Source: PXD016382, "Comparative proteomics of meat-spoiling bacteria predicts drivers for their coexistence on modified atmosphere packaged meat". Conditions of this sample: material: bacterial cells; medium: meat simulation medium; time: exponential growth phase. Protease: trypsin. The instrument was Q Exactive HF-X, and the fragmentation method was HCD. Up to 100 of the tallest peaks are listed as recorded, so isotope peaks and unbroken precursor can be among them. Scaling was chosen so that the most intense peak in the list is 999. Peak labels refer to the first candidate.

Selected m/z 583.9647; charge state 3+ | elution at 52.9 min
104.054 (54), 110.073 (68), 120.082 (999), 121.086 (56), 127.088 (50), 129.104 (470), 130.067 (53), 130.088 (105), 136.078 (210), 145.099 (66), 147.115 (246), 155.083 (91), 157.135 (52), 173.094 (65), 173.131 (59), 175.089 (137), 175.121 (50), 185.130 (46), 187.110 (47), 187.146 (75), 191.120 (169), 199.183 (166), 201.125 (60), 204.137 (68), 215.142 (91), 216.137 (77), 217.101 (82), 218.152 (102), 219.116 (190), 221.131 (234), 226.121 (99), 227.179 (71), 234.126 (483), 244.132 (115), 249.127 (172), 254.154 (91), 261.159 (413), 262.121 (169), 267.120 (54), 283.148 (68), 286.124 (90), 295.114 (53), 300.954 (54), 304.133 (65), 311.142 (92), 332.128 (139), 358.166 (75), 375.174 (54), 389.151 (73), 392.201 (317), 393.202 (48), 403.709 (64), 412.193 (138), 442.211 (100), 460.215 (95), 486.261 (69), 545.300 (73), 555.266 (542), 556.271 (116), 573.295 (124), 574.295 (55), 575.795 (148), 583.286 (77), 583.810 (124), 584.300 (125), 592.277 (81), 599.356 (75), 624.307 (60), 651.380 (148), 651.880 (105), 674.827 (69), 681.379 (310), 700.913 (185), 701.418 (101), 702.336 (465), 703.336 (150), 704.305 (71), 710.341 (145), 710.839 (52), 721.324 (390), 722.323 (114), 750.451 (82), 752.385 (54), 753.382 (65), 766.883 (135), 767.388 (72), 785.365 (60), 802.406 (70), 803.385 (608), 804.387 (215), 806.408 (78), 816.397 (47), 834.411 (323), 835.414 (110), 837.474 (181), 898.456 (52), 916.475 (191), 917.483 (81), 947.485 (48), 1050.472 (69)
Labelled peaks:
- 147.115: y1 +K
- 261.159: y2 +N
- 392.201: y3 +M
- 555.266: y4 +Y
- 702.336: y5 +F
- 803.385: y6 +T
- 916.475: y7 +L
- 262.121: b2 +NF
- 592.277: b5 +SKD
- 721.324: b6 +E
- 834.411: b7 +I
- 129.104: y1-H2O
- 130.088: y1-NH3
- 244.132: y2-NH3
- 375.174: y3-NH3
- 898.456: y7-H2O
- 332.128: b3-NH3
- 816.397: b7-H2O
- 234.126: a2
- 187.146: int(LT-CO)
- 199.183: int(IL-CO)
- 215.142: int(LT)
- 216.137: int(SK)
- 221.131: int(TF-CO)
- 227.179: int(IL)
- 249.127: int(TF)
- 267.120: int(YM-CO)
- 283.148: int(FY-CO)
- 295.114: int(YM)
- 311.142: int(FY)
- 358.166: int(DEI)
- 412.193: int(TFY)
- 486.261: int(KDEI)
- 104.054: imm. M
- 120.082: imm. F
- 136.078: imm. Y
- 121.086: imm. F M+1
- 393.202: y3 M+1
- 556.271: y4 M+1
- 703.336: y5 M+1
- 722.323: b6 M+1
- 804.387: y6 M+1
- 835.414: b7 M+1
- 917.483: y7 M+1
Rank 1: NFSKDEILTFYMNK, high, 99%
Chemical formula: C80H120N18O24S
Calculated monoisotopic mass: 1748.8444 Da
Explained intensity: 63%
Cleavages seen: 10 of 13
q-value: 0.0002